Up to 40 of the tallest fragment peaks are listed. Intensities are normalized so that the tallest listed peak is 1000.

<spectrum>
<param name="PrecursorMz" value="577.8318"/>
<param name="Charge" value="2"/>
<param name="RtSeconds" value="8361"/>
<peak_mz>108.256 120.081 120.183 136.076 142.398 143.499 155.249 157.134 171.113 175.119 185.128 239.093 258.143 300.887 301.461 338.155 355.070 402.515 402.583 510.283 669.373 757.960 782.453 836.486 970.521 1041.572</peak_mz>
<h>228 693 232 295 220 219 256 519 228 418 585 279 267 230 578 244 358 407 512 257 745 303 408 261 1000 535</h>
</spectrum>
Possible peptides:
1) IASTLFSLFR	99%
PTMs: none; Calculated mass: 1153.6495 Da; Intensity explained: 38%; Backbone bonds with an ion: 5 of 9; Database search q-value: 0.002; Protein match: GTPase, IMAP family member 4 (GIMAP4, A0A8D0I2N2); Residues: 312-321; Protein's organism: Sus scrofa; Residues the ladder does not order: S3-T4, F6-F9
Peak annotations:
m/z 120.081: imm(F)
m/z 157.134: a2
m/z 175.119: y1
m/z 185.128: b2
m/z 669.373: y5
m/z 782.453: y6
m/z 1041.572: y9

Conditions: Sample species: Sus scrofa domesticus. The enzyme used for digestion was trypsin. Run on Q Exactive HF, fragmented with HCD.